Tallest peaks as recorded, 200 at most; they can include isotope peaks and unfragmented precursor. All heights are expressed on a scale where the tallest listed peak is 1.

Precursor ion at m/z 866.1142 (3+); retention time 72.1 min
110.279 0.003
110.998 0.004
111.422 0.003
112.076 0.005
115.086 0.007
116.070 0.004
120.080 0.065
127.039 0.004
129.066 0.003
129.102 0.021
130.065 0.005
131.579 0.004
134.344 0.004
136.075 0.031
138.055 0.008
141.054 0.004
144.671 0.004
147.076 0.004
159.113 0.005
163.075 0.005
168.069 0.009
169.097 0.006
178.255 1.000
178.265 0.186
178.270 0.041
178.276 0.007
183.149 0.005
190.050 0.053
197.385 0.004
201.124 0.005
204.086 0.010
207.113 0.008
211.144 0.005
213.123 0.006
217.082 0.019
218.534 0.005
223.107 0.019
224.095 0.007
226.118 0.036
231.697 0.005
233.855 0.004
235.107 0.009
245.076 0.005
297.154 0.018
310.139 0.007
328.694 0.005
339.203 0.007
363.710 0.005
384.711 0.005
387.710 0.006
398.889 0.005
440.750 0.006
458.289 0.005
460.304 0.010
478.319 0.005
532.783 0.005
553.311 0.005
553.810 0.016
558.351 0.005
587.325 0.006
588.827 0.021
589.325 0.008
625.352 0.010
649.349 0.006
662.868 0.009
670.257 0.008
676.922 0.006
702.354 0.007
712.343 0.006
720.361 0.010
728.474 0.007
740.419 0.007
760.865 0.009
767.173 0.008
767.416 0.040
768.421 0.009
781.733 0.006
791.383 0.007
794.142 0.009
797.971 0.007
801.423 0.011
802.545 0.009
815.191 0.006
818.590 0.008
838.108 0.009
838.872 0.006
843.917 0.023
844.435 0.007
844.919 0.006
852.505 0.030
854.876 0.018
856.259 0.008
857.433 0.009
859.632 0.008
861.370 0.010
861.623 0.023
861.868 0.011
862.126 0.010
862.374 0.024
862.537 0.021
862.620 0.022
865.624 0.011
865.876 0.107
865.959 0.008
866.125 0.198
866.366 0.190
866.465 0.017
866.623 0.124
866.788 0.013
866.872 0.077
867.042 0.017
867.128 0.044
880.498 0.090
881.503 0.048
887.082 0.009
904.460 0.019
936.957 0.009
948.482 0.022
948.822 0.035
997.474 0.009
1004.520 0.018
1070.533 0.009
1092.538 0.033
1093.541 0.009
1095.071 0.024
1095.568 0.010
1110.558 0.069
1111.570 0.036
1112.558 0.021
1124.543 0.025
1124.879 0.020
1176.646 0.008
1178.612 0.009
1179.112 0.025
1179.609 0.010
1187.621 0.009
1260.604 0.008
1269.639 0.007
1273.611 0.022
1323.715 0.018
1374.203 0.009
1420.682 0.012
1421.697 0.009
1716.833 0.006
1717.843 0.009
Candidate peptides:
1. IGRQSPQLPQAFYPVGHPVDVSFG (0.90)
Modifications: none
Elemental formula: C120H178N32O33
Monoisotopic mass: 2595.3234 Da
Mass error: -1.0 ppm
Share of listed intensity explained: 19%
Backbone bonds with an ion: 9 of 23
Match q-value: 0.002
Organism: Homo sapiens
Stretches of unproven order: I1-Q7, P9-Q10, P14-H17, P18-V21, F23-G24
Fragment assignments: immonium F = 120.080; immonium Y = 136.075; y2 = 223.107; int. PQA = 297.154; y3 = 310.139; int. PQL = 339.203; b8^2 = 440.750; b10^2 = 553.311; int. PVGHPV = 587.325; b11^2 = 588.827; b11^2 M+1 = 589.325; y7-H2O = 702.354; y7 = 720.361; b7 = 767.416; b7 M+1 = 768.421; a8 = 852.505; b8 = 880.498; b8 M+1 = 881.503; y11-H2O = 1092.538; y11-H2O M+1 = 1093.541; y11 = 1110.558; y11 M+1 = 1111.570; b11 = 1176.646; b22-H2O^2 = 1178.612; b22-NH3^2 = 1179.112; b22-NH3^2 M+1 = 1179.609; b22^2 = 1187.621; y12 = 1273.611; b12 = 1323.715; y13 = 1420.682; y13 M+1 = 1421.697; y16 = 1716.833; y16 M+1 = 1717.843

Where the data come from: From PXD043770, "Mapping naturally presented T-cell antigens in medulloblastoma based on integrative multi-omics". This sample is of Homo sapiens origin. Sample details: material: brain tumor tissue; clinical group: medulloblastoma; extract: HLA class II immunoprecipitation (Tü39 and L243). Protease digestion: not performed. Mass spectrometer: Orbitrap Fusion Lumos. Fragmentation method: HCD.